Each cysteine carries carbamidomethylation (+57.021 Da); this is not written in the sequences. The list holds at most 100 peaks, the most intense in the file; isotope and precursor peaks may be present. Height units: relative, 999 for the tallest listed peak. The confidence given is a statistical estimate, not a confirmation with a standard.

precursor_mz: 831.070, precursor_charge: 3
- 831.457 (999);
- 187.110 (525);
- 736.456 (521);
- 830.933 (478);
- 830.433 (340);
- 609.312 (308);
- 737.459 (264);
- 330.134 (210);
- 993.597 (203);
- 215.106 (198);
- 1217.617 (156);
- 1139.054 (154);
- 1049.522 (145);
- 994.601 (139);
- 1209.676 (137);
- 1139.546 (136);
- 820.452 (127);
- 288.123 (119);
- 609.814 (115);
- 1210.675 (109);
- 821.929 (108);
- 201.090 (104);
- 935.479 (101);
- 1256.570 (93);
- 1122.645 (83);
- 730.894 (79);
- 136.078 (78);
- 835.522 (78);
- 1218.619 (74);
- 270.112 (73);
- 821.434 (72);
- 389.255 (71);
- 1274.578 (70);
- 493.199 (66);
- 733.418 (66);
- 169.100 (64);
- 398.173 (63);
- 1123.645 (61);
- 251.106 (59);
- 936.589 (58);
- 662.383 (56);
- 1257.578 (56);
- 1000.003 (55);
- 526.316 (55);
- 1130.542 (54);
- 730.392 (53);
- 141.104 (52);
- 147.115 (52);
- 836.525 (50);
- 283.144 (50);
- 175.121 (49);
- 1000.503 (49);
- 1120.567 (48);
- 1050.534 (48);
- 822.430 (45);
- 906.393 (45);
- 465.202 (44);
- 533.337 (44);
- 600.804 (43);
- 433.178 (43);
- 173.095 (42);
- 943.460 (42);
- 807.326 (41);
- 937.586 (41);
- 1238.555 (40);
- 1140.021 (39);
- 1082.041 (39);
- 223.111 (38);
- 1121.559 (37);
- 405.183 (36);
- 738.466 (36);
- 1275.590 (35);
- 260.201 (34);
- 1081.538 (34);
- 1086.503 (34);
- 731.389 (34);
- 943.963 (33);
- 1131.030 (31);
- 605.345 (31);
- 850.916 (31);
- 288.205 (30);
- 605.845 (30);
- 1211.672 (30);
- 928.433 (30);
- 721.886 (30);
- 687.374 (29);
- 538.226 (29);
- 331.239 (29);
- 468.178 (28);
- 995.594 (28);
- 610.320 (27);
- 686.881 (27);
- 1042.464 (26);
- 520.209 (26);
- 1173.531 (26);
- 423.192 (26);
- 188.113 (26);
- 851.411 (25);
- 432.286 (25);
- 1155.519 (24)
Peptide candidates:
#1 DVDYINAHGTSTPANDSAETTAIK [high]
Monoisotopic mass: 2490.1510 Da
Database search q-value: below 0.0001
Precursor neutral mass: 2490.188 Da
Order taken from the database: D1-V2, N6-A7, G9-T10
Fragment ions: 136.078 [imm. Y], 141.104 [internal PA-CO], 147.115 [y1], 169.100 [internal PA], 173.095 [internal TA], 187.110 [a2], 188.113 [a2 isotope], 201.090 [internal AE], 215.106 [b2], 260.201 [y2], 270.112 [internal SAE-H2O], 283.144 [internal PAN], 288.123 [internal SAE], 330.134 [b3], 331.239 [y3], 398.173 [internal PAND], 432.286 [y4], 465.202 [a4], 493.199 [b4], 533.337 [y5], 600.804 [y12-NH3++], 609.312 [y12++], 609.814 [y12++ isotope], 610.320 [y12++ 2nd isotope], 662.383 [y6], 733.418 [y7], 820.452 [y8], 850.916 [y17++], 851.411 [y17++ isotope], 928.433 [b8], 935.479 [y9], 943.460 [y19++], 943.963 [y19++ isotope], 1000.003 [y20++], 1000.503 [y20++ isotope], 1049.522 [y10], 1050.534 [y10 isotope], 1081.538 [y21++], 1082.041 [y21++ isotope], 1086.503 [b10], 1120.567 [y11], 1130.542 [y22-NH3++], 1139.054 [y22++], 1155.519 [b11-H2O], 1173.531 [b11], 1217.617 [y12], 1218.619 [y12 isotope], 1256.570 [b12-H2O], 1257.578 [b12-H2O isotope], 1274.578 [b12], 1275.590 [b12 isotope]

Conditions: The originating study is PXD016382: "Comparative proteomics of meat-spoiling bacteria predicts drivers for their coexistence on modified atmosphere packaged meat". Sample details: material: bacterial cells; medium: meat simulation medium; time: exponential growth phase. Digestion enzyme: trypsin. Instrument: Q Exactive HF-X (fragmentation by HCD).